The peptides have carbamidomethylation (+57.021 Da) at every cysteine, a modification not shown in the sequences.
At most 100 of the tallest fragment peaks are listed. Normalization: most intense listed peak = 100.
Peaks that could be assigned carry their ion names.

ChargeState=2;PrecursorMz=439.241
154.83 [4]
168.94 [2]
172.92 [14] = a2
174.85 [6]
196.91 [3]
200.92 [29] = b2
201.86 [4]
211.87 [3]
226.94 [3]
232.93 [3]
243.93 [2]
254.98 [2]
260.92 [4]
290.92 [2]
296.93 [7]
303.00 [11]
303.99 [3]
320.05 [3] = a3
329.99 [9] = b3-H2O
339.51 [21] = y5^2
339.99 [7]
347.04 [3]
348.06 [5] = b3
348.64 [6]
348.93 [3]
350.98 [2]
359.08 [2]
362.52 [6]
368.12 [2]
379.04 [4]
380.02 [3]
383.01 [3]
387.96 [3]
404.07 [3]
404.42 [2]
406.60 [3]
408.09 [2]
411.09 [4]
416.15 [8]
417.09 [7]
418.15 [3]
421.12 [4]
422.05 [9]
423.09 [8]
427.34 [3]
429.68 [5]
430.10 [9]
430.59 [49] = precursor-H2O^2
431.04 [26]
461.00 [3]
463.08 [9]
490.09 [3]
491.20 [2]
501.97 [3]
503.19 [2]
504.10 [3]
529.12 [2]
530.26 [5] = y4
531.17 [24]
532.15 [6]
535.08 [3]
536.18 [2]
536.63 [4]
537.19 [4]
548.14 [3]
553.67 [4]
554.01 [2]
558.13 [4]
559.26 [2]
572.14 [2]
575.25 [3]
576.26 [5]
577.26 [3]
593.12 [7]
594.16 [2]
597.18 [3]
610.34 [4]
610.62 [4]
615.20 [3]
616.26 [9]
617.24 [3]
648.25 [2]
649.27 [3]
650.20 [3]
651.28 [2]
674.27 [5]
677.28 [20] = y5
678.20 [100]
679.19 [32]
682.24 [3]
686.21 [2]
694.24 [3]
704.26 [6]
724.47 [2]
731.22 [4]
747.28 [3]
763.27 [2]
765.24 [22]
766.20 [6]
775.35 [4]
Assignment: AEFLLER, 0.95
Modified residues: none
Molecular formula: C40H64N10O12
Calculated monoisotopic mass: 876.4705 Da
Measured neutral mass: 876.467 Da
Order not fixed by the main ion series: A1-E2, L4-R7

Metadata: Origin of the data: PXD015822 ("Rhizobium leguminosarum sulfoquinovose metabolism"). Source species: Rhizobium cf. leguminosarum. Sample conditions: material: whole cell lysate; treatment: sulfoquinovose. Peptides were generated by digestion with trypsin. Instrument = LTQ Orbitrap Elite; fragmentation = CID. The fragment scans are low resolution (about ±0.5 m/z).